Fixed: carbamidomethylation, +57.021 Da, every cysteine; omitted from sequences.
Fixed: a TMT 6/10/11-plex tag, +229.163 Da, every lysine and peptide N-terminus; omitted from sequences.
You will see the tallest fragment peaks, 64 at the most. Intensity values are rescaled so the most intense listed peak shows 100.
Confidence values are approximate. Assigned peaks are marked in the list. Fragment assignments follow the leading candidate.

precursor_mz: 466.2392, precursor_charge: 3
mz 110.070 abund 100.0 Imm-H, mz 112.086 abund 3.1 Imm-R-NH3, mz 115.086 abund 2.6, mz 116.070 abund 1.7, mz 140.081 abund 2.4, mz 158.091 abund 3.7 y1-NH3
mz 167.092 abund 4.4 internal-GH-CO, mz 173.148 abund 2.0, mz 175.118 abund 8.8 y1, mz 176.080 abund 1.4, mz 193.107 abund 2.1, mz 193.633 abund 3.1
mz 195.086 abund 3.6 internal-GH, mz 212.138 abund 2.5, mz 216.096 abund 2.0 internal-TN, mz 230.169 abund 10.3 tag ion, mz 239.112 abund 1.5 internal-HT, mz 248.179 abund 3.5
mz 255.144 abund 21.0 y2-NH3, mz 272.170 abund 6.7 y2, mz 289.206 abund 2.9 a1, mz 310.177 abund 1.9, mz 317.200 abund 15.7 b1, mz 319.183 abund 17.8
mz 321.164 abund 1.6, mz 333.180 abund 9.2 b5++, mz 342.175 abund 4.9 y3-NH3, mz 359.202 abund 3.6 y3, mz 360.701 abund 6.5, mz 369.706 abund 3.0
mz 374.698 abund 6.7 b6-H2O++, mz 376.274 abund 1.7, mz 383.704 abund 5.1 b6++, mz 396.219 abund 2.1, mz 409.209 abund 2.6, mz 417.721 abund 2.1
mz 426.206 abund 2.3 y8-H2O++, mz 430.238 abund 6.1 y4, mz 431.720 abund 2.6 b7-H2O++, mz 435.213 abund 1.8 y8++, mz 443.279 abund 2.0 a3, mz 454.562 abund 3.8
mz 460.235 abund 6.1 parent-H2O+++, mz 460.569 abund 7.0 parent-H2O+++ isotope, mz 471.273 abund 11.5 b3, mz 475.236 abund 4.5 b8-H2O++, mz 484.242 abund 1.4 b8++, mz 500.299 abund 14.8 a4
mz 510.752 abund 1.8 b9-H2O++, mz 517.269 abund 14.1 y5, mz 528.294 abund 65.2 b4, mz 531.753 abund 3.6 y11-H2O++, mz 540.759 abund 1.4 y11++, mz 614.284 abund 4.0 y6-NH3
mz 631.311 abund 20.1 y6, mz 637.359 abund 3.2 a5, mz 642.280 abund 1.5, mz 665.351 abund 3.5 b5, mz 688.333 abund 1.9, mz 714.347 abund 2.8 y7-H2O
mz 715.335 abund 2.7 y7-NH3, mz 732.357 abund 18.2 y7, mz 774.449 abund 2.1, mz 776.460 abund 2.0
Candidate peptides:
#1 SPGGHTNSASPR	99%
Molecular formula: C54[13C]4H94N19[15N]O20
Calculated monoisotopic mass: 1395.7058 Da
Explained intensity: 85%
Cleavages seen: 10 of 11
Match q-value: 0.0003
Measured neutral mass: 1395.696 Da
Residues whose order the peaks leave open: P2-G3

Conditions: For digestion, trypsin was used. Tandem mass spectra were obtained by HCD.